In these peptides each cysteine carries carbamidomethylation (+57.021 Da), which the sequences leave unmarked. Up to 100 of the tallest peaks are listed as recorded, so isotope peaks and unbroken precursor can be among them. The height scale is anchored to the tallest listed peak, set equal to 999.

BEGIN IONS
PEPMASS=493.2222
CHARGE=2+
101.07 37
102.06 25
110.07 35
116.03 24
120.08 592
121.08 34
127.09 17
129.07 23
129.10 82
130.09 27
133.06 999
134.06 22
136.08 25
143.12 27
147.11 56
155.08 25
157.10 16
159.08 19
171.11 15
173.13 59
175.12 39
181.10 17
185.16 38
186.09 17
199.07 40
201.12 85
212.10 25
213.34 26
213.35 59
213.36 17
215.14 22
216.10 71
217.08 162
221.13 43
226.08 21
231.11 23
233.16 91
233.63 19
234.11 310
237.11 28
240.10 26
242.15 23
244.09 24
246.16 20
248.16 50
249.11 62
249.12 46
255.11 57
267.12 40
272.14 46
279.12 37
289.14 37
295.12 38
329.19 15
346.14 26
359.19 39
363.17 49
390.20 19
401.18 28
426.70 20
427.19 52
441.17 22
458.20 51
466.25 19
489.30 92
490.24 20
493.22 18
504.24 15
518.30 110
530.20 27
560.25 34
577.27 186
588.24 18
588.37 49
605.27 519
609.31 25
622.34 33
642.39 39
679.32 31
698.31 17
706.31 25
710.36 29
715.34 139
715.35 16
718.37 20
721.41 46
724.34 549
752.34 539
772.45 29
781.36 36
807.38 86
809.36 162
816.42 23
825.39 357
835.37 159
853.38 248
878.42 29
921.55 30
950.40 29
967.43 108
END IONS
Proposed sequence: DREGFFTN (very high)
Molecular formula: C43H60N12O15
Monoisotopic mass: 984.4301 Da
Precursor mass error: -0.3 ppm
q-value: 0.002
Protein's organism: Homo sapiens
Observed mass: 984.430 Da
Residues whose order the peaks leave open: D1-R2
Identified fragments: 133.06 [y1]; 120.08 [Imm-F]; 724.34 [a6]; 752.34 [b6]; 605.27 [b5]; 825.39 [a7]; 234.11 [y2]; 853.38 [b7]; 577.27 [a5]; 217.08 [y2-NH3]; 835.37 [b7-H2O]; 216.10 [y2-H2O]; 255.11 [b2-NH3]; 427.19 [b7 2+]; 458.20 [b4]; 363.17 [y3-H2O]; 249.12 [internal FT]; 272.14 [b2]; 221.13 [internal FT-CO]; 121.08 [Imm-F isotope]; 401.18 [b3]; 102.06 [Imm-E]; 116.03 [y1-NH3]; 231.11 [internal FT-H2O]; 441.17 [b4-NH3]; 134.06 [y1 isotope]; 426.70 [y7-H2O 2+]; 490.24 [internal REGF]; 588.24 [b5-NH3]; 493.22 [precursor 2+]

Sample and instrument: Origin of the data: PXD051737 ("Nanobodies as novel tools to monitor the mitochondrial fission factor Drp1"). Sampled organism(s): Homo sapiens. The sample: strain: U2OS; material: cell lysate pull-down (bound fraction); extract: nanotrap immunoprecipitation. The proteins had been digested by trypsin. The instrument was Q Exactive HF. These are deconvoluted peaks, so an ion of higher charge, the precursor included, can appear at its 1+ m/z.